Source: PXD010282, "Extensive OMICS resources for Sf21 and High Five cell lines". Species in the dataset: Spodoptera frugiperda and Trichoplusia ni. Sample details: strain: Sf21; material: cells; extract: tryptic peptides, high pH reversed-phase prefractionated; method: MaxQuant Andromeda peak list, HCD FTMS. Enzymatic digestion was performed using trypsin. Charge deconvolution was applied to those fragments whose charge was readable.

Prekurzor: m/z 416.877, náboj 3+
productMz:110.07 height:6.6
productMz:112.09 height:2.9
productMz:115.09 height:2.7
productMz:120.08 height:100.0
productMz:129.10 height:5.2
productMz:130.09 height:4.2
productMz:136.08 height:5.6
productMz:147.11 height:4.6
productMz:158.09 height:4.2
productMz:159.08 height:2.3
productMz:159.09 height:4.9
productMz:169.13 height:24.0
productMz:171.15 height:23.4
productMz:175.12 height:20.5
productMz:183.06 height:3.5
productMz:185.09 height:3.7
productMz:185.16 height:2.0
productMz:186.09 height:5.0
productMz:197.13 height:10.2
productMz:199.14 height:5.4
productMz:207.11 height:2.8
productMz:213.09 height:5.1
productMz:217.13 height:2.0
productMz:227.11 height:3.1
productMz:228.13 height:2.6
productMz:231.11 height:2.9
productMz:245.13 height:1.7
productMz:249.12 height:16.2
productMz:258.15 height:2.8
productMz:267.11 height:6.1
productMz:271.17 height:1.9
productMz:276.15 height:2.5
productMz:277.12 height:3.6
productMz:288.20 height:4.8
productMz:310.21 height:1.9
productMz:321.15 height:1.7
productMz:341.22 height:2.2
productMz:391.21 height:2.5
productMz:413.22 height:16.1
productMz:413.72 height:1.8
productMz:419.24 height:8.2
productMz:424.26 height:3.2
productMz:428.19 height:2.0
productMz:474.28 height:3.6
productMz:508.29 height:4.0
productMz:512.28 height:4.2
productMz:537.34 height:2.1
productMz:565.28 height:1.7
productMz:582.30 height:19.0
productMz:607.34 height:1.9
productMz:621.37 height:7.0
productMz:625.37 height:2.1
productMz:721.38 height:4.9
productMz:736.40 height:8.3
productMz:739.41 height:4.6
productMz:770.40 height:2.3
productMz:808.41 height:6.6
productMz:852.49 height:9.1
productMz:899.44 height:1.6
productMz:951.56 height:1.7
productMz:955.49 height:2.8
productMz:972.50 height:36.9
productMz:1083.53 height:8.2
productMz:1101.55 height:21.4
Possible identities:
- FEFSRPFYR (prob. 99%)
Modifications: none | Formula: C61H81N15O14 | Measured neutral mass: 1247.609 Da | Residues the ladder does not order: F3-R5, P6-Y8
Assigned peaks: y1 at 175.12 | y4 at 582.30 | y7 at 972.50 | y8 at 1101.55 | b2 at 277.12 | y1-NH3 at 158.09 | y2-NH3 at 321.15 | y4-NH3 at 565.28 | y5-NH3 at 721.38 | y6-NH3 at 808.41 | y8-H2O at 1083.53 | a2 at 249.12 | internal-PF-CO at 217.13 | internal-PF at 245.13 | internal-FSR at 391.21 | Imm-R-NH3 at 112.09 | Imm-F at 120.08 | Imm-Y at 136.08